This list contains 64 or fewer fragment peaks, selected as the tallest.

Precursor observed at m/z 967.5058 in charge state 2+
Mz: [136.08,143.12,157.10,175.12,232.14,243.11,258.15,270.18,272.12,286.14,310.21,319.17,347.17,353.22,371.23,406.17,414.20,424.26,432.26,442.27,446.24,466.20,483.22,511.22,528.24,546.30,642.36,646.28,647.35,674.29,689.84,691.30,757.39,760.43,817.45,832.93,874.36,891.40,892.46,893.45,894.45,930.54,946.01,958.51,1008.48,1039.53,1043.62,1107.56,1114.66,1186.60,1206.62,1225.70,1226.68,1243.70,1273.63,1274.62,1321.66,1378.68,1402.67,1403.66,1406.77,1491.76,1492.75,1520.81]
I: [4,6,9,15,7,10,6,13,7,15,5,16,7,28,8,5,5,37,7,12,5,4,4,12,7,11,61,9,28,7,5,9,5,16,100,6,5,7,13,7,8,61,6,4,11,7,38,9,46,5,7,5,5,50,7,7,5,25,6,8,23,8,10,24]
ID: DGLQNYEALLGLTNLSGR
How sure: 0.99
Formula: C83H136N24O29
Precursor mass error: +3.4 ppm
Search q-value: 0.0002
Stretches of unproven order: D1-L3
Fragment annotation: 817.45: y8; 930.54: y9; 1243.70: y12; 1114.66: y11; 1043.62: y10; 647.35: y6; 1520.81: y14; 1406.77: y13; 760.43: y7; 319.17: y3; 286.14: b3; 175.12: y1; 511.22: b5-NH3; 442.27: int(LTNL); 546.30: y5; 243.11: int(QN); 691.30: b6; 432.26: y4; 232.14: y2; 528.24: b5; 674.29: b6-NH3; 258.15: a3; 414.20: b4; 874.36: b8-NH3; 406.17: int(QNY); 1226.68: y12-NH3; 1225.70: y12-H2O; 136.08: immonium Y

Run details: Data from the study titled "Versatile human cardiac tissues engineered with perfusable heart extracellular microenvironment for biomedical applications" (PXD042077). The sample comes from Sus scrofa domesticus. Conditions of this sample: material: decellularized heart extracellular matrix hydrogel. The digesting enzyme was trypsin. Tandem mass spectra were obtained on Q Exactive HF by means of HCD fragmentation.